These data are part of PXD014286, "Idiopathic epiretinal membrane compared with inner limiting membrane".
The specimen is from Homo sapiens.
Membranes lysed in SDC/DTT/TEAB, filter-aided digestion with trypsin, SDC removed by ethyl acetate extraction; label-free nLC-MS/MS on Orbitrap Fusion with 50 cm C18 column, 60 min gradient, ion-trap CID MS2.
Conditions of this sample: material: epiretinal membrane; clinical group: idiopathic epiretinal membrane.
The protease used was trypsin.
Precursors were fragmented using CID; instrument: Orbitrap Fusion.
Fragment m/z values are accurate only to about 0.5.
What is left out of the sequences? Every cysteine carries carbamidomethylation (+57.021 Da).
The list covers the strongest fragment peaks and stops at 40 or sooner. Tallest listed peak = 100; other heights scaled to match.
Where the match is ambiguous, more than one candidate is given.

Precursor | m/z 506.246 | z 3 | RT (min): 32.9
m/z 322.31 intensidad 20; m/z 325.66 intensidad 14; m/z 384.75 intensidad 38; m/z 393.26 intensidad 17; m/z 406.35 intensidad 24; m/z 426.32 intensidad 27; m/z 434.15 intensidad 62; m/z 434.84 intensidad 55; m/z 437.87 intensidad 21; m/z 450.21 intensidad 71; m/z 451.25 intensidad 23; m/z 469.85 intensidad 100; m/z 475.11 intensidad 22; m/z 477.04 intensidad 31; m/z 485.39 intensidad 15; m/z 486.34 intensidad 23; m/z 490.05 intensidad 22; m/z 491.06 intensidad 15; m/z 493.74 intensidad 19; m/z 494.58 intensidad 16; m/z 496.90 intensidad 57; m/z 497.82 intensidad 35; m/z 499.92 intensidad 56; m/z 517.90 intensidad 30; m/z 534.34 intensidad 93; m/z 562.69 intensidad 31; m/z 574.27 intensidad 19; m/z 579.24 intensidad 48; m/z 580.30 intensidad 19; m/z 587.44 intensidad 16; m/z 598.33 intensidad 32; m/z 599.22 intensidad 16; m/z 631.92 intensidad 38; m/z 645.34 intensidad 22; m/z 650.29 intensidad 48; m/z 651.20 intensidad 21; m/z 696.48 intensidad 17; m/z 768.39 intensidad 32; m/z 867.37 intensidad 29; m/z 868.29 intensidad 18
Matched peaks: 325.66 y6++ | 384.75 b6++ | 393.26 y3 | 434.15 b7++ | 450.21 y4 | 451.25 y4 isotope | 469.85 b8++ | 534.34 b9++ | 562.69 b10++ | 579.24 y5 | 580.30 y5 isotope | 598.33 b11++ | 650.29 y6 | 651.20 y6 isotope | 768.39 b6 | 867.37 b7 | 868.29 b7 isotope
Ranked matches: {"HCEVELVAEGAFR": "confident"}
Chemical formula: C65H101N19O21S
Intensity explained: 53%
Protein's organism: Homo sapiens
Precursor neutral mass: 1515.716 Da
Order not shown by the fragments: H1-L6, F12-R13